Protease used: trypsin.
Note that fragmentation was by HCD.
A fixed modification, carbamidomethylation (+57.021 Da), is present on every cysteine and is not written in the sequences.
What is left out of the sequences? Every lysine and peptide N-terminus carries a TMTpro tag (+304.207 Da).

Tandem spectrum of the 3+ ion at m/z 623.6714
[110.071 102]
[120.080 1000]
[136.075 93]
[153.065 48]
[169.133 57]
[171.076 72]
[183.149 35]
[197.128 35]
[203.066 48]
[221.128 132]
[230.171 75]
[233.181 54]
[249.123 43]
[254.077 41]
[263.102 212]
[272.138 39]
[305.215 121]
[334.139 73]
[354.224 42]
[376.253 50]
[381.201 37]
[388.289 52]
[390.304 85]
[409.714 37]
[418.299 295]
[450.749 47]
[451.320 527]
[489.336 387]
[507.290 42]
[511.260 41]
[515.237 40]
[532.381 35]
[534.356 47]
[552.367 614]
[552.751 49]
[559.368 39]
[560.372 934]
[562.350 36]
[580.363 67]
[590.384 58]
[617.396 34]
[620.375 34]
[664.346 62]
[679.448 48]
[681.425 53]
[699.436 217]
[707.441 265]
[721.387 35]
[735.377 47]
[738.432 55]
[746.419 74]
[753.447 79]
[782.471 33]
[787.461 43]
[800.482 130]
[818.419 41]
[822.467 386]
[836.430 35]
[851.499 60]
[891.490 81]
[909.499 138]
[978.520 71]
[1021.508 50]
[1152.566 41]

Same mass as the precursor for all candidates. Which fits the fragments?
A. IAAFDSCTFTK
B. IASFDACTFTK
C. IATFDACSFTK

The answer is A, IAAFDSCTFTK.

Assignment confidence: very high, 99%
Fragment ions: 451.320 is y1 | 552.367 is y2 | 699.436 is y3 | 800.482 is y4 | 418.299 is b1 | 489.336 is b2 | 560.372 is b3 | 707.441 is b4 | 822.467 is b5 | 909.499 is b6 | 534.356 is y2-H2O | 681.425 is y3-H2O | 782.471 is y4-H2O | 891.490 is b6-H2O | 1152.566 is b8-H2O | 390.304 is a1 | 532.381 is a3 | 679.448 is a4 | 203.066 is internal DS | 221.128 is internal TF-CO | 249.123 is internal TF | 263.102 is internal FD | 334.139 is internal AFD | 120.080 is immonium F | 305.215 is cleaved tag